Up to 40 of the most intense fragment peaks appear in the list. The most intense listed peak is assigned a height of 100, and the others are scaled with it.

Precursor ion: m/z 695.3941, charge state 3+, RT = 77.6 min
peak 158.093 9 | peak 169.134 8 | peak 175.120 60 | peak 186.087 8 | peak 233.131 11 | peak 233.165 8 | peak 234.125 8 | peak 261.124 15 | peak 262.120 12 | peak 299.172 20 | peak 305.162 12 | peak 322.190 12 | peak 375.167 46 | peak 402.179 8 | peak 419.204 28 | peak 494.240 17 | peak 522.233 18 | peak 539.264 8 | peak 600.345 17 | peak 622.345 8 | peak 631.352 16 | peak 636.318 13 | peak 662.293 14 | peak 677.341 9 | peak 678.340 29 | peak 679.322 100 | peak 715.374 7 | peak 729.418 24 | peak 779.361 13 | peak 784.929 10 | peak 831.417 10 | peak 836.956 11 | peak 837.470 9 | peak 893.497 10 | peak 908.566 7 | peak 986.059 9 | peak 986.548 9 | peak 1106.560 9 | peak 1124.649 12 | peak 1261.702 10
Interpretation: IGQLSQPVHTDSGIHIILR [highly likely]
Modifications: none | Calculated monoisotopic mass: 2083.1538 Da | Precursor mass error: +3.2 ppm | Intensity explained: 31% | Backbone bonds with an ion: 8 of 18 | Precursor neutral mass: 2083.160 Da | Residues the ladder does not order: G2-Q3, S5-Q6, P7-V8, T10-D11, S12-L18
Peak labels:
y1-NH3	158.093
y1	175.120
b3	299.172
y11-H2O(2+)	622.345
y11(2+)	631.352
y13(2+)	729.418
y14-NH3(2+)	784.929
y15(2+)	836.956
y16(2+)	893.497
y8	908.566
y18(2+)	986.059
y10	1124.649
y11	1261.702

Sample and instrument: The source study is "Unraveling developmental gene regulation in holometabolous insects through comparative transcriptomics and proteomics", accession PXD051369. Source organism: Bombyx mori. The sample: material: whole animal; time: pupa, day 3 post-pupation; stage: pupa. The digesting enzyme was trypsin. Note that the data were acquired on Orbitrap Exploris 480 with HCD fragmentation.